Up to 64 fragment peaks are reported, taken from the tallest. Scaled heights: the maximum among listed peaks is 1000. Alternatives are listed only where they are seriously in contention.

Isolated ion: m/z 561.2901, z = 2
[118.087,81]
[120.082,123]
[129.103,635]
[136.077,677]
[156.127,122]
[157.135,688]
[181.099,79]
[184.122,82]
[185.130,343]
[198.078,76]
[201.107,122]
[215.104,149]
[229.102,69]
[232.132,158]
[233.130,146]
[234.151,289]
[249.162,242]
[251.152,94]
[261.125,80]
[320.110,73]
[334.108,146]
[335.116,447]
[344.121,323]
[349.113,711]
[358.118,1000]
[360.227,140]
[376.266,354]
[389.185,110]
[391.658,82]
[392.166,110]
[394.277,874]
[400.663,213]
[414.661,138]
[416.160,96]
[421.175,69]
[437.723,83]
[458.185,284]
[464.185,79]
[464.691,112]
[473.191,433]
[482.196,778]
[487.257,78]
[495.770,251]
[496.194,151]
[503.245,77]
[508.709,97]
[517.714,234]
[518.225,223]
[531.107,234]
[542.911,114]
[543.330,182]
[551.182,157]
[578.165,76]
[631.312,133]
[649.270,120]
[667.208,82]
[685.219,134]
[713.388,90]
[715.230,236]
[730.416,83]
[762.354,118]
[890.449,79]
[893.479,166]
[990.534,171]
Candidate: MPYQEIKNV
P(correct): 99%
Alternative assignments: -
Chemical formula: C50H80N12O15S; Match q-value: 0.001; Protein match: Protein diaphanous homolog 1 (DIAPH1, O60610); Taxon: Homo sapiens; Measured neutral mass: 1120.566 Da; Order not fixed by the main ion series: Q4-E5
Marked peaks: y1+ = 118.09 | immonium Y = 136.08 | a2+ = 201.11 | y2-NH3+ = 215.10 | b2+ = 229.10 | y2+ = 232.13 | y3+ = 360.23 | b3+ = 392.17 | y8-NH3++ = 487.26 | y8++ = 495.77 | b5+ = 649.27 | y6-NH3+ = 713.39 | y6+ = 730.42 | b6+ = 762.35 | b7+ = 890.45 | y7+ = 893.48 | y8+ = 990.53

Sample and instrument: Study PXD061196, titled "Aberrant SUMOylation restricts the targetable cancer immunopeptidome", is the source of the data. Biological source: Homo sapiens. Experimental condition: strain: Karpas-1106P; material: cells (cell line); health: primary mediastinal large B-cell lymphoma; extract: HLA class-I bound peptides (W6/32 immunopurification). Which protease was used? None; the peptides were measured undigested. The spectra come from Q Exactive, and fragmentation was by HCD.